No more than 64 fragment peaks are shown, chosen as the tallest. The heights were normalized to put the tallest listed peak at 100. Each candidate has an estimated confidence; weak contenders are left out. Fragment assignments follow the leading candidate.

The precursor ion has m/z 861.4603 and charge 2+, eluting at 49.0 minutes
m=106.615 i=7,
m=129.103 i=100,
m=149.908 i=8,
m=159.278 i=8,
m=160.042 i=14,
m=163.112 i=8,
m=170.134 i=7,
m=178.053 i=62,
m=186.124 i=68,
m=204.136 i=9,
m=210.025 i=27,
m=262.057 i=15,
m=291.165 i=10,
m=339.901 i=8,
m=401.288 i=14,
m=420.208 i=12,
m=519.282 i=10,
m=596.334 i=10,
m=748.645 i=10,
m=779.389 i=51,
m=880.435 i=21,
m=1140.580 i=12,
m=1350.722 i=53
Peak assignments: 204.136 y(2) | 291.165 y(3) | 420.208 y(4) | 519.282 y(5) | 779.389 y(7) | 880.435 y(8) | 1140.580 y(10) | 1350.722 y(12) | 129.103 y(1)-18 | 186.124 y(2)-18
Top candidate: DAGKPLFLTPYVESGK
Probability correct: 0.99
Other candidates: none in contention
Modifications: none
Cleavages seen: 8 of 15
Observed mass: 1720.906 Da
Cleavage: one end was not made by the enzyme
Order not fixed by the main ion series: D1-K4, P5-L6, F7-L8, P10-Y11, G15-K16

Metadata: Digested with trypsin. Instrument used: Q Exactive. Fragmentation used: HCD.